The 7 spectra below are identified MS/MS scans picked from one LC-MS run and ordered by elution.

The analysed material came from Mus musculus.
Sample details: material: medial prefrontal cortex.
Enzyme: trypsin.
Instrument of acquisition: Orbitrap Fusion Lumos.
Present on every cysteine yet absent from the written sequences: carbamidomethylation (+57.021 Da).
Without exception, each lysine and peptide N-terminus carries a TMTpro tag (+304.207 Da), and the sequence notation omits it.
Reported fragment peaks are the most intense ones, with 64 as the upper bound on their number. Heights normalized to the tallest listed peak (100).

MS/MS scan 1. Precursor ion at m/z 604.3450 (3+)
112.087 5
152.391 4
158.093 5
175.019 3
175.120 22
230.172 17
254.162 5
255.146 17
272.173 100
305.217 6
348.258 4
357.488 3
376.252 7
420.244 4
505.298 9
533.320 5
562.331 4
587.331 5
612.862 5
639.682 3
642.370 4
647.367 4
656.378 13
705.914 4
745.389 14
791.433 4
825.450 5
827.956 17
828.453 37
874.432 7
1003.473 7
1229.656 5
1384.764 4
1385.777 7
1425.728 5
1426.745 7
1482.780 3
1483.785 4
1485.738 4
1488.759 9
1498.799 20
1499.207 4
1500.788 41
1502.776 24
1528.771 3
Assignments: imm R-NH3 = 112.09, y1-NH3 = 158.09, y1 = 175.12, y2-H2O = 254.16, y2-NH3 = 255.15, y2 = 272.17, whole tag = 305.22, a1 = 348.26, b1 = 376.25, b5++ = 562.33, b6++ = 612.86, b7-H2O++ = 647.37, b7++ = 656.38, b8++ = 705.91, y7 = 745.39, y8 = 874.43, y9 = 1003.47
What it could be:
1. AKEEGTSVEPR [firm]

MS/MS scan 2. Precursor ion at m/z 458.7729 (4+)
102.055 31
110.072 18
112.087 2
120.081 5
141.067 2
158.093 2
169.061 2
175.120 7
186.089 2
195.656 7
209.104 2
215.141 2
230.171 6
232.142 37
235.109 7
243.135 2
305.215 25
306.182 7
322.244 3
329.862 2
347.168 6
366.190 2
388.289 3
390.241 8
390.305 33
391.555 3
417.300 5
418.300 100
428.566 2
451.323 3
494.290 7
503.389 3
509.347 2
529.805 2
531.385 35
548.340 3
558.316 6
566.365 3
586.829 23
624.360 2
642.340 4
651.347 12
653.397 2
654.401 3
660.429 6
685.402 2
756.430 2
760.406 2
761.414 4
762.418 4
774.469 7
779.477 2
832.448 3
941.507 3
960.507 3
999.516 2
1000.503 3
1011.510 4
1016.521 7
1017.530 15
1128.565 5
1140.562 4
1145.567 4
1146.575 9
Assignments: imm E = 102.06, imm H = 110.07, imm R-NH3 = 112.09, y1-NH3 = 158.09, y1 = 175.12, internal-GGA = 186.09, internal-AH = 209.10, internal-IE-CO = 215.14, y2 = 232.14, internal-IE = 243.14, whole tag = 305.22, y5+++ = 306.18, y6+++ = 329.86, y3 = 347.17, y4++ = 390.24, a1 = 390.31, y9+++ = 391.56, b1 = 418.30, y6++ = 494.29, a2 = 503.39, y7++ = 529.81, b2 = 531.39, internal-KD = 548.34, y8++ = 558.32, y9++ = 586.83, y10-H2O++ = 642.34, y10++ = 651.35, b3 = 660.43, internal-HKD = 685.40, internal-AHKD = 756.43, b5 = 774.47, y4 = 779.48
What it could be:
1. IIEGGAAHKDGR [firm]

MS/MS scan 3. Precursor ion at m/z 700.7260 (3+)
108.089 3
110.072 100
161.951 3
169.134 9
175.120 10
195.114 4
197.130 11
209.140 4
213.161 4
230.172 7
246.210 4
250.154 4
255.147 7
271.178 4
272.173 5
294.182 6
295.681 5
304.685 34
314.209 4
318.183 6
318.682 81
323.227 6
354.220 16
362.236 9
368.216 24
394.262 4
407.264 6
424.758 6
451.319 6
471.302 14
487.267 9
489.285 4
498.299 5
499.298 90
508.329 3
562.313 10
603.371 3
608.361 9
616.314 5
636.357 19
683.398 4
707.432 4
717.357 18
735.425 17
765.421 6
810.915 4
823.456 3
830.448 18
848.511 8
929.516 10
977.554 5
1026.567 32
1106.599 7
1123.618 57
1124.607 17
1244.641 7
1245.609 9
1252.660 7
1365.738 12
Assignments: imm H = 110.07, internal-PV-CO = 169.13, y1 = 175.12, internal-PP = 195.11, internal-PV = 197.13, internal-VL = 213.16, b2++ = 250.15, y2-NH3 = 255.15, y2 = 272.17, internal-PPV = 294.18, internal-VIT = 314.21, b3++ = 318.68, b1 = 362.24, b4++ = 368.22, internal-PPVI = 407.26, b5++ = 424.76, a2 = 471.30, y4 = 487.27, b6++ = 489.29, b2 = 499.30, y10++ = 562.31, a3 = 608.36, y5 = 616.31, b3 = 636.36, b10-H2O++ = 683.40, a4 = 707.43, y6 = 717.36, b4 = 735.43, y7 = 830.45, b5 = 848.51, y8 = 929.52, b6 = 977.55, y9 = 1026.57, y10-NH3 = 1106.60, y10 = 1123.62, y11 = 1252.66, y12 = 1365.74
What it could be:
1. GHHVLEPPVITEQSPR [firm]

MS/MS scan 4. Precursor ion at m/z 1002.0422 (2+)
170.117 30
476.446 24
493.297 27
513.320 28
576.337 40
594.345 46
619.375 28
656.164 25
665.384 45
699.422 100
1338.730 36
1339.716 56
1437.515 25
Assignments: b2 = 493.30, y4 = 513.32, b3-H2O = 576.34, b3 = 594.35, b4 = 665.38, y6 = 699.42, y13 = 1338.73
What it could be:
1. TSTAPSSPGVDSVPLQR [good]

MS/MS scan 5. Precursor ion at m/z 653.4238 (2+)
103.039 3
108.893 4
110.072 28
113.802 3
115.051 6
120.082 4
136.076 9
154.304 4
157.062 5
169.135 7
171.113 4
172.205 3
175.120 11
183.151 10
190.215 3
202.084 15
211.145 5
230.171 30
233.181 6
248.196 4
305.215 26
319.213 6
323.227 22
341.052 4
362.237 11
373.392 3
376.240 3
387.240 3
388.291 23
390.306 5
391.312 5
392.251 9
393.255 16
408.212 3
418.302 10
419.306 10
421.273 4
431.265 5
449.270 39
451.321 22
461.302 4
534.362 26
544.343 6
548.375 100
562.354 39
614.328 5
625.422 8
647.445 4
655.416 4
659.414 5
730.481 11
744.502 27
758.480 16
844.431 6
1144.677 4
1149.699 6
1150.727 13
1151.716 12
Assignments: internal-IP-CO = 183.15, internal-IP = 211.15, whole tag = 305.22, b1 = 362.24, a2 = 421.27, b2 = 449.27, y1 = 451.32, a3 = 534.36, b3-H2O = 544.34, y2 = 548.38, b3 = 562.35, y3 = 647.45, b4 = 659.41, a5 = 730.48, y4 = 744.50, b5 = 758.48
What it could be:
1. GSIPVPK [firm]

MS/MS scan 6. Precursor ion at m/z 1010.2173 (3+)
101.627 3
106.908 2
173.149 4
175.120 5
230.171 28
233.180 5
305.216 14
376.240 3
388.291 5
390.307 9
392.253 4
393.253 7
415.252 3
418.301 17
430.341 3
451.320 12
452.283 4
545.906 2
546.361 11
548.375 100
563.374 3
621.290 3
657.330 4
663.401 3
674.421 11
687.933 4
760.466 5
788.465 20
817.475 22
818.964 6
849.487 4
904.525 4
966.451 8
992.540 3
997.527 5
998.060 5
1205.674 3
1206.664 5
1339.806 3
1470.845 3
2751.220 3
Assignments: whole tag = 305.22, a1 = 390.31, b1 = 418.30, y1 = 451.32, b2 = 546.36, y2 = 548.38, y3 = 663.40, b3 = 674.42, b7++ = 687.93, a4 = 760.47, b4 = 788.47, y5 = 817.48, b9++ = 818.96, internal-PGKFD = 849.49, b12++ = 997.53
What it could be:
1. LQQNPGKFDELDMSPGDPK [firm]

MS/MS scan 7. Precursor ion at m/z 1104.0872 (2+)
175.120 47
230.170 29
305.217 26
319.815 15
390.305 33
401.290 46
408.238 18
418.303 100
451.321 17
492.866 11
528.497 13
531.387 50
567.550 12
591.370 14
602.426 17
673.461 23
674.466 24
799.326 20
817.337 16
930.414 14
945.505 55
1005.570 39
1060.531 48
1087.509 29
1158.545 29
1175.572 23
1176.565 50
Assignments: y1 = 175.12, whole tag = 305.22, a1 = 390.31, y3 = 401.29, b1 = 418.30, b2 = 531.39, b3 = 602.43, b4 = 673.46, y9 = 945.51, y10 = 1060.53, y11-NH3 = 1158.55, y11 = 1175.57
What it could be:
1. LLAALMDDDVGSGEDLLR [firm]